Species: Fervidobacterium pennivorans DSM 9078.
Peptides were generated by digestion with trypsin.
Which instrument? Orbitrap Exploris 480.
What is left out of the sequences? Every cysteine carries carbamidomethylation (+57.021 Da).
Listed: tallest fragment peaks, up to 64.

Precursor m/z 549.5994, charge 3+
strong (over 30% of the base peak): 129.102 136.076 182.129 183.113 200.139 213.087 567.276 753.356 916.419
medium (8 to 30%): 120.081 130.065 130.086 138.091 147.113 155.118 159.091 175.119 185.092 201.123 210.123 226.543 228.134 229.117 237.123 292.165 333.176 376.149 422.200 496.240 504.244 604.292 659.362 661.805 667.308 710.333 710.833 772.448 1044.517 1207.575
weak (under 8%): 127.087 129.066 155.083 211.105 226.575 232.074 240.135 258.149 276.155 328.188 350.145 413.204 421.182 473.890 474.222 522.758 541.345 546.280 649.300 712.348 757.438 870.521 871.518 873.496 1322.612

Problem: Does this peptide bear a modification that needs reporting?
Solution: No, none.

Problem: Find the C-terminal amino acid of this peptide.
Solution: Lysine, i.e. K.

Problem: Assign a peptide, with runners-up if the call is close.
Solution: QVPDYKYWAYGEK
Probability correct: 99%
Runners-up: none found

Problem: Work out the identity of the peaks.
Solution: 147.11 [y1+]; 276.16 [y2+]; 333.18 [y3+]; 496.24 [y4+]; 567.28 [y5+]; 753.36 [y6+]; 916.42 [y7+]; 1044.52 [y8+]; 522.76 [y8++]; 1207.58 [y9+]; 604.29 [y9++]; 1322.61 [y10+]; 661.81 [y10++]; 710.33 [y11++]; 473.89 [y11+++]; 228.13 [b2+]; 129.10 [y1-H2O+]; 130.09 [y1-NH3+]; 210.12 [b2-H2O+]; 211.11 [b2-NH3+]; 422.20 [b4-H2O+]; 649.30 [b10-NH3++]; 200.14 [a2+]; 185.09 [int(PD-CO)]; 213.09 [int(PD)]; 292.17 [int(YK)]; 376.15 [int(PDY)]; 504.24 [int(PDYK)]; 667.31 [int(PDYKY)]; 136.08 [Imm-Y]; 159.09 [Imm-W]; 474.22 [y11+++ M+1]; 710.83 [y11++ M+1]